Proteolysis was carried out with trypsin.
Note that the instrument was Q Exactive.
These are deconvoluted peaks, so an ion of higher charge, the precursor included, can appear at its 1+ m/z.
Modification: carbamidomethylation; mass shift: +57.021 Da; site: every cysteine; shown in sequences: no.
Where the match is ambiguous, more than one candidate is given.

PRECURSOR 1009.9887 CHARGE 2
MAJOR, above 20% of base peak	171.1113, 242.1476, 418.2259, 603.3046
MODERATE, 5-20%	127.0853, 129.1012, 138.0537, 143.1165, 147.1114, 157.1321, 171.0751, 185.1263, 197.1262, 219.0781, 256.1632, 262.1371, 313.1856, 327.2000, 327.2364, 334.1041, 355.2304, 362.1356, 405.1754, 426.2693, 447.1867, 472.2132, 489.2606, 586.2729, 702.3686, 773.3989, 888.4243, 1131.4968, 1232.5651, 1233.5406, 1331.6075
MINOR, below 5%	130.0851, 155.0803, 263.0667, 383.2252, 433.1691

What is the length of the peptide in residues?
The peptide has 20 residues.

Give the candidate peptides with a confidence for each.
1) AVAIAM(ox)DVTNEDAVNAGVDK: confident

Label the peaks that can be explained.
242.1476 is b3, 171.1113 is b2, 603.3046 is y6, 418.2259 is y4, 1232.5651 is y12, 262.1371 is y2, 334.1041 is int AM(ox)D, 143.1165 is a2, 157.1321 is int AI-28, 489.2606 is y5, 355.2304 is b4, 327.2364 is a4, 147.1114 is y1, 256.1632 is int AIA, 586.2729 is y6-17, 185.1263 is int AI, 129.1012 is y1-18, 447.1867 is int IAM(ox)D, 426.2693 is b5, 219.0781 is int AM(ox), 362.1356 is int M(ox)DV, 702.3686 is y7, 263.0667 is int M(ox)D, 130.0851 is y1-17, 433.1691 is int AM(ox)DV

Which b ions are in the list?
b2, b3, b4 and b5.

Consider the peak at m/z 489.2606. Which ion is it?
The peak at m/z 489.2606 is the ion y5, which here means the last 5 residues (AGVDK), charge 1+.